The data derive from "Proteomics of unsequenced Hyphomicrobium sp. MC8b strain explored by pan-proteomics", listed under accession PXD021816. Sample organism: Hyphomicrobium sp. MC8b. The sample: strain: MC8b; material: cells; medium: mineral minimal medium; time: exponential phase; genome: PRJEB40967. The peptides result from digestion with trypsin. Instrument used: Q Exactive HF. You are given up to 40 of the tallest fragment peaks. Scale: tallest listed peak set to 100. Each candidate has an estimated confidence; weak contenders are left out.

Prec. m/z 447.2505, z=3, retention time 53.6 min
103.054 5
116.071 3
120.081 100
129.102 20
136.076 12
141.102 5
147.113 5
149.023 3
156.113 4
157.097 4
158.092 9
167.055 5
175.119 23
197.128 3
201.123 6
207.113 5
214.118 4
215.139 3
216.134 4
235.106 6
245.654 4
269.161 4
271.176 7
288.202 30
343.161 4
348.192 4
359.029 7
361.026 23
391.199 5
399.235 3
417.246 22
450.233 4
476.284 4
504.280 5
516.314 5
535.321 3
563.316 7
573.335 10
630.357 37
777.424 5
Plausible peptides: {"SKAYLFGGVEIR": "99%"}
Modified residues: none; Chemical formula: C62H98N16O17; Theoretical neutral mass: 1338.7296 Da; Precursor error: +0.1 ppm; Matched intensity: 79%; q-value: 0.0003; Protein match: DNA topoisomerase 4 subunit B (parE, A0A1I7N0Q0); Precursor neutral mass: 1338.730 Da
Identified fragments:
103.054 5 ?
116.071 3 ?
120.081 100 Imm-F
129.102 20 internal GV-CO
136.076 12 Imm-Y
141.102 5 ?
147.113 5 ?
149.023 3 ?
156.113 4 ?
157.097 4 internal GV
158.092 9 y1-NH3+
167.055 5 ?
175.119 23 y1+
197.128 3 ?
201.123 6 ?
207.113 5 internal AY-CO
214.118 4 internal GGV
215.139 3 ?
216.134 4 b2+
235.106 6 internal AY
245.654 4 ?
269.161 4 b3-H2O+
271.176 7 y2-NH3+
288.202 30 y2+
343.161 4 internal GGVE
348.192 4 internal AYL
359.029 7 ?
361.026 23 ?
391.199 5 ?
399.235 3 y3-H2O+
417.246 22 y3+
450.233 4 b4+
476.284 4 internal KAYL
504.280 5 ?
516.314 5 y4+
535.321 3 a5+
563.316 7 b5+
573.335 10 y5+
630.357 37 y6+
777.424 5 y7+